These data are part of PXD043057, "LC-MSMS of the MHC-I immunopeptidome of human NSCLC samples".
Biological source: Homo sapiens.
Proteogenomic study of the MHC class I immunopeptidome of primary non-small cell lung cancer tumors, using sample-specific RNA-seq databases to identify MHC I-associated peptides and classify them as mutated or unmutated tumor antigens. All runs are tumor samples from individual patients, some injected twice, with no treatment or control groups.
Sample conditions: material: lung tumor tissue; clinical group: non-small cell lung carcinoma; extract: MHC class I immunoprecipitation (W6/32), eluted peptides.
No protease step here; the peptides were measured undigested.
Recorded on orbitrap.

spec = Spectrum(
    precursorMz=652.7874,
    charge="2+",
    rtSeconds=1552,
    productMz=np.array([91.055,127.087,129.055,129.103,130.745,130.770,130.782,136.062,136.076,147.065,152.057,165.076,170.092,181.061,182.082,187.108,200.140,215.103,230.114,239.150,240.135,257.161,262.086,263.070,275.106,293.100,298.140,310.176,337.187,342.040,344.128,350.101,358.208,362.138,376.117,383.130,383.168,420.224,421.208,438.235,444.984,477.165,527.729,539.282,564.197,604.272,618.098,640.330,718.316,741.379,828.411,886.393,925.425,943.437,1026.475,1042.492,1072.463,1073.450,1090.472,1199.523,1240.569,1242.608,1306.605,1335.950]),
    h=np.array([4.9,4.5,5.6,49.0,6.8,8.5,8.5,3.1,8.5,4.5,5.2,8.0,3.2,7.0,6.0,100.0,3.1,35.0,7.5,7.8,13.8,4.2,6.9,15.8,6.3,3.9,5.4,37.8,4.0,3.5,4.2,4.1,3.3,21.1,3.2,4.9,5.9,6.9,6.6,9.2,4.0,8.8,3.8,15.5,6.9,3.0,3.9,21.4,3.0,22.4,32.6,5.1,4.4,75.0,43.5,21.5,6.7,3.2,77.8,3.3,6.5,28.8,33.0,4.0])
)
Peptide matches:
#1 DVM(ox)DSTTTQKY [confident]
Elemental formula: C53H85N13O23S
Calculated monoisotopic mass: 1303.5602 Da
Backbone bonds with an ion: 9 of 10
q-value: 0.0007
Protein match: Pre-mRNA-processing-splicing factor 8 (PRPF8, Q6P2Q9)
Location: 1650-1660
Explained peaks:
| m/z | ion |
|---|---|
| 136.076 | Y immonium |
| 182.082 | y1+ |
| 187.108 | a2+ |
| 215.103 | b2+ |
| 230.114 | internal-TQ |
| 257.161 | internal-QK |
| 263.070 | internal-M(ox)D |
| 298.140 | b3-CH4SO+ |
| 310.176 | y2+ |
| 344.128 | b3-H2O+ |
| 350.101 | internal-M(ox)DS |
| 358.208 | internal-TQK |
| 362.138 | b3+ |
| 420.224 | y3-H2O+ |
| 421.208 | y3-NH3+ |
| 438.235 | y3+ |
| 477.165 | b4+ |
| 539.282 | y4+ |
| 564.197 | b5+ |
| 640.330 | y5+ |
| 741.379 | y6+ |
| 828.411 | y7+ |
| 925.425 | y8-H2O+ |
| 943.437 | y8+ |
| 1026.475 | y9-CH4SO+ |
| 1072.463 | y9-H2O+ |
| 1073.450 | y9-NH3+ |
| 1090.472 | y9+ |